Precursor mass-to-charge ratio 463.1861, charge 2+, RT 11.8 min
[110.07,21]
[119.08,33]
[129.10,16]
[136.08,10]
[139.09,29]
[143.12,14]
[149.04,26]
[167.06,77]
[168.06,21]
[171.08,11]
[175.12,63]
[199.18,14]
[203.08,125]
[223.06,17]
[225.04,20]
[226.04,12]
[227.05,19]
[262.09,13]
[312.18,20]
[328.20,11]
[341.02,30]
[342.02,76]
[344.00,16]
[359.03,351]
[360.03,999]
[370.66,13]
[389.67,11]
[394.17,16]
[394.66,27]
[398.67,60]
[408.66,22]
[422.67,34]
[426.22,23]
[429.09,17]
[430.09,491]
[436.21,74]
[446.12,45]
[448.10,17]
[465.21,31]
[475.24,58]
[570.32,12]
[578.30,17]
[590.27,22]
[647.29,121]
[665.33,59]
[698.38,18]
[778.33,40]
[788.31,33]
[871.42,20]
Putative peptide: M[Oxidation]MGDYHR
Posterior probability: 90%
Mods: oxidation on M1
Chemical formula: C37H56N12O12S2
Mass error: -0.6 ppm
Intensity explained: 11%
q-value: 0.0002
Observed mass: 924.358 Da
Order not shown by the fragments: none
Peak labels: 110.07 [Imm-H], 136.08 [Imm-Y], 175.12 [y1], 312.18 [y2], 389.67 [y6++], 475.24 [y3], 590.27 [y4], 647.29 [y5], 778.33 [y6]
Probable second peptide in the scan: TC[Carbamidomethyl]SLAC[Carbamidomethyl]SK, 2+, precursor 463.71. Ions: 262.09 [b2], 394.17 [y3], 465.21 [y4], 578.30 [y5], 665.33 [y6]

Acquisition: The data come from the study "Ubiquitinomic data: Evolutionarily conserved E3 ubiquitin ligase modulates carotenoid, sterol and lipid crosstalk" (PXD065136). Organism(s): Phaffia rhodozyma. Proteins were extracted from 12 h cultures in urea buffer, alkylated with iodoacetamide, digested with trypsin and desalted on C18. K-ε-GG peptides were enriched by antibody. Analysis used nanoLC C18 on a Q Exactive HF-X in positive mode, DDA top20 with HCD. Peptides were produced with trypsin as the protease. Spectra were acquired by HCD fragmentation; the instrument was Q Exactive HF-X.